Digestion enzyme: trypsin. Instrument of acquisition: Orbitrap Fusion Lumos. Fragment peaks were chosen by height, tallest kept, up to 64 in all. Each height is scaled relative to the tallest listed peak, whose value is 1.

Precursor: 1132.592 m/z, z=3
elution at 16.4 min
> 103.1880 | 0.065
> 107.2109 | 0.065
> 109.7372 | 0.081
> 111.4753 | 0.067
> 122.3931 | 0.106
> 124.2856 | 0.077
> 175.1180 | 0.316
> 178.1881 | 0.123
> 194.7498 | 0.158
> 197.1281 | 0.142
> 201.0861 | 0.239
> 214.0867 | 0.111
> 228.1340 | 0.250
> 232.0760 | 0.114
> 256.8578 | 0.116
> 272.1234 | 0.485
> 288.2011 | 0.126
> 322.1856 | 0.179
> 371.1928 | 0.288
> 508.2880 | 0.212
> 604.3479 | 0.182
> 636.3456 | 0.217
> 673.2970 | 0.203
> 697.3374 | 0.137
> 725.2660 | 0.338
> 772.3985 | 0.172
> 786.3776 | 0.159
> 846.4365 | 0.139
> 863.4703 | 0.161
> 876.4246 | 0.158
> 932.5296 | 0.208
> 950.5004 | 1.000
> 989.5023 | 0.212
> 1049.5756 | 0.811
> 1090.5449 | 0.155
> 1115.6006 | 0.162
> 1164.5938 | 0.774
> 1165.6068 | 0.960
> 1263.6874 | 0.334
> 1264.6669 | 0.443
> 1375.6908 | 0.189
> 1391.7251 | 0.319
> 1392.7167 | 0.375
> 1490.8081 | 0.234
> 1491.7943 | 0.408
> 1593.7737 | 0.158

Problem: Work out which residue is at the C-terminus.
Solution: Arginine [R].

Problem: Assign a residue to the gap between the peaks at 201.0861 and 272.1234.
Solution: The two peaks differ by 71.0373; this matches alanine (A), residue mass 71.0371.

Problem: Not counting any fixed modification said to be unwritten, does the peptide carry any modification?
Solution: Yes, it carries carbamidomethylation on C5.

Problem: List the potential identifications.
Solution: AEAVC(cam)AALLASHPTAEVTIVQVDVSNLQSVFR
Estimated confidence: 0.99
Alternatives: n/a

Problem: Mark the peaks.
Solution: 175.12: y1 | 201.09: b2 | 228.13: int(VQ) | 232.08: int(C(cam)A) | 272.12: b3 | 322.19: y2 | 371.19: b4 | 508.29: y4 | 636.35: y5 | 673.30: b7 | 786.38: b8 | 846.44: b17^2+ | 863.47: y7 | 950.50: y8 | 1049.58: y9 | 1164.59: y10 | 1165.61: b23-NH3^2+ | 1263.69: y11 | 1391.73: y12 | 1392.72: b14 | 1490.81: y13